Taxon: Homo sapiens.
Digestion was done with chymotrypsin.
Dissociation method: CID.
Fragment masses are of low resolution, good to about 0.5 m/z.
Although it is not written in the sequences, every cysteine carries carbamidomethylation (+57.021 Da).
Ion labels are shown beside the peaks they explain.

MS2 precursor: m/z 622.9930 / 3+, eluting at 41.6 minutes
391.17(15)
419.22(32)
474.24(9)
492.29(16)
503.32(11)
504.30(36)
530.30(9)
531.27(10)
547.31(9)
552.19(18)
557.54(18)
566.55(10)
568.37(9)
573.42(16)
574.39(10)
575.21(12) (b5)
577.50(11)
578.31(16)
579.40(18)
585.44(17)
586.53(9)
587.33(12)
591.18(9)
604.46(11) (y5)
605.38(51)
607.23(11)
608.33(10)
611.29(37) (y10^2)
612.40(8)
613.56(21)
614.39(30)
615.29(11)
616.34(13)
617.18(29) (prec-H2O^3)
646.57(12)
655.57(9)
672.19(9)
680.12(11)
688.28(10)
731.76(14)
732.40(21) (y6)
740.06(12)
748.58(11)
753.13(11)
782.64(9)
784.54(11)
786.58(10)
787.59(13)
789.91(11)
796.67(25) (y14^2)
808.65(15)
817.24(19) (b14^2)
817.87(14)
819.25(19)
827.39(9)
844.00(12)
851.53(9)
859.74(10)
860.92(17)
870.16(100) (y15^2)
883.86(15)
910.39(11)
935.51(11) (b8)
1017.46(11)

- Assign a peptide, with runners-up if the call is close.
  KFEGIACEISKQKISE
Confidence in the match: 99%

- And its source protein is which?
  Complement component C9 (C9, P02748), residues 533 to 548.

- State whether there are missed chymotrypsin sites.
  1, namely after F2.